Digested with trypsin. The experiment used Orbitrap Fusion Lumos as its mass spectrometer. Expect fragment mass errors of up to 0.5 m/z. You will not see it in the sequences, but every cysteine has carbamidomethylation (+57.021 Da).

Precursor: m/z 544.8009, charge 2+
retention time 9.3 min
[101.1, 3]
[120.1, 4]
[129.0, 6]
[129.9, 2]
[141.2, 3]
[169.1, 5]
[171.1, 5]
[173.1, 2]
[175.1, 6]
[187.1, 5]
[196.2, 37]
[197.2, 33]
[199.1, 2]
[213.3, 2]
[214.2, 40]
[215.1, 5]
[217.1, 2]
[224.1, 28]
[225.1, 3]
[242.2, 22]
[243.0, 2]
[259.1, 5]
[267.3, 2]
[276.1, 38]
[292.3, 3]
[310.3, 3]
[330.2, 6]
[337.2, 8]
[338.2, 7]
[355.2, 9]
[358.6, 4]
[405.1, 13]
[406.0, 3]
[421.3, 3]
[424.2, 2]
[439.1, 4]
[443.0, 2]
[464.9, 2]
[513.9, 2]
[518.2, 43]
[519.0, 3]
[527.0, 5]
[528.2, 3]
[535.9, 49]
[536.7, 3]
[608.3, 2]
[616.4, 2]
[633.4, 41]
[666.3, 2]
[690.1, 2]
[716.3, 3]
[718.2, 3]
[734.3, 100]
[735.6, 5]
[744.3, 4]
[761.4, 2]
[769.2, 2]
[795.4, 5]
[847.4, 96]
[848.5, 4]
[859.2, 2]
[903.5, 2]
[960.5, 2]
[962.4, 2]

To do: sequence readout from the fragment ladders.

The neutral mass of the precursor (m/z 544.8009, 2+) is 1087.587 Da.

Starting from water plus a proton (19.018), the y series reads from the C-terminus:
y1 175.1: +156.1 = R
y3 405.1: +230.0 = a gap consistent with D + D, or E + T, or M + V
y4 518.2: +113.1 = L/I
y6 734.3: +216.1 = a gap consistent with D + T, or E + S
y7 847.4: +113.1 = L/I
y8 960.5: +113.1 = L/I
From the last y ion up to MH+: 128.1 = K/Q

b ladder, read from the N-terminal end, beginning with a proton (1.007):
b2 242.2: +241.2 = a gap consistent with K/Q + L/I
b3 355.2: +113.0 = L/I

Partial sequence: (K/Q)LL(216.1 Da)L(230.0 Da)R. Any L could be I.

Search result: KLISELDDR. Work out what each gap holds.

SE accounts for the 216.1 gap (calc. 216.075).
DD accounts for the 230.0 gap (calc. 230.054).
The whole peptide comes to 1087.587 Da, against 1087.587 measured.

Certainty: confident, 99%
Peak annotations: [(175.1, "y1"), (405.1, "y3"), (518.2, "y4"), (734.3, "y6"), (847.4, "y7"), (960.5, "y8"), (242.2, "b2"), (355.2, "b3"), (716.3, "y6-18"), (224.1, "b2-18"), (337.2, "b3-18"), (101.1, "a1"), (214.2, "a2"), (535.9, "precursor-18^2+"), (406.0, "y3 isotope"), (848.5, "y7 isotope")]